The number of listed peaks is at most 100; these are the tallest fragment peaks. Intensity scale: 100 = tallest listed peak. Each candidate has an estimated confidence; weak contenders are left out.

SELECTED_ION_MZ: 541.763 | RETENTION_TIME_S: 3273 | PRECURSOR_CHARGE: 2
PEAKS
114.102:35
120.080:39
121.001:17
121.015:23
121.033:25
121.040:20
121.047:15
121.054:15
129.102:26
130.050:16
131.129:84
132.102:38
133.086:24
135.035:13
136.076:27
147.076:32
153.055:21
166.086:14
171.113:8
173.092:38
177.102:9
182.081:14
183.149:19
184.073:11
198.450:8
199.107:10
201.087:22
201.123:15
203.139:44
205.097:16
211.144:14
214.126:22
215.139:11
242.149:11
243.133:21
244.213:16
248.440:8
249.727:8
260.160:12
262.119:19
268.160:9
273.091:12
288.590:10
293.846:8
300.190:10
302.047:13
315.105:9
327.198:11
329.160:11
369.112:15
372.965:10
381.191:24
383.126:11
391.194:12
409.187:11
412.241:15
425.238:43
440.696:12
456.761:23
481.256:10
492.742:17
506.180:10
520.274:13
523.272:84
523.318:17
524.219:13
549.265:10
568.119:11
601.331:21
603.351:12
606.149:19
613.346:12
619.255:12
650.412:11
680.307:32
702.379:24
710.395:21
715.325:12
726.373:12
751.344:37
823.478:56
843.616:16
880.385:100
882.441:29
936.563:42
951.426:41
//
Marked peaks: 132.102 [y1], 136.076 [Y immonium], 173.092 [a2], 201.087 [b2], 203.139 [y2], 440.696 [b8++], 549.265 [b5], 680.307 [b6], 751.344 [b7], 880.385 [b8], 882.441 [y8], 951.426 [b9]
Putative peptide: AEGKYMAEAL
Confidence in the match: 99%
Mods: none; Molecular formula: C47H75N11O16S; Monoisotopic mass: 1081.5114 Da; Bond coverage: 6 of 9; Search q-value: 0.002; Protein match: Mitochondrial import receptor subunit TOM70 (TOMM70, O94826); Precursor neutral mass: 1081.511 Da; Residues the ladder does not order: A1-E2, G3-Y5

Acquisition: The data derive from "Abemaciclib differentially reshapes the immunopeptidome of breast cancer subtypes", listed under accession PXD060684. The sample was taken from Homo sapiens. Sample conditions: strain: CAMA-1; material: cell line; health: breast adenocarcinoma (HR+); treatment: abemaciclib. Sample preparation did not include digestion with a protease. What were the spectra measured on? LTQ FT.